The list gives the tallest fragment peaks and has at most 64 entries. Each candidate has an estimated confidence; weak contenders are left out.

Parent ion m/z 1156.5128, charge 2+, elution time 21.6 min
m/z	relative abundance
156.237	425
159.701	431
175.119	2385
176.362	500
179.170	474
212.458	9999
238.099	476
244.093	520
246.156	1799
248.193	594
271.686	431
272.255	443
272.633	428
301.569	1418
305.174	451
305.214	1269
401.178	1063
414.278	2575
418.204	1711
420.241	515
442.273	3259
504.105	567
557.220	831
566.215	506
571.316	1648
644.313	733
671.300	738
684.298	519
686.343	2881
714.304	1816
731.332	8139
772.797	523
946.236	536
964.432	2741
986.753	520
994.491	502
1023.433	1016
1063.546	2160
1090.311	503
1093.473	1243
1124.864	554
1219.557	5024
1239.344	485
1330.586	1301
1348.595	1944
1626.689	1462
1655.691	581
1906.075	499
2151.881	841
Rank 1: (tmtpro)-HEDYDEPVYEPSENER [very strong]
Monoisotopic mass: 2311.0201 Da
Intensity explained: 60%
Precursor neutral mass: 2311.011 Da
Peak assignments: 175.12 y(1); 244.09 int. EN; 305.21 intact tag; 401.18 y(3)-NH3; 414.28 a(1); 418.20 y(3); 442.27 b(1); 557.22 int. PSENE; 571.32 b(2); 686.34 b(3); 714.30 y(6)-NH3; 731.33 y(6); 964.43 b(5); 1023.43 y(8); 1093.47 b(6); 1219.56 y(10); 1330.59 y(11)-H2O; 1348.60 y(11); 1626.69 y(13)

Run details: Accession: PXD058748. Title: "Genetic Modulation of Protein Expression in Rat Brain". Derived from Rattus norvegicus. Proteins were subjected to digestion with trypsin. Acquired on Orbitrap Fusion with HCD.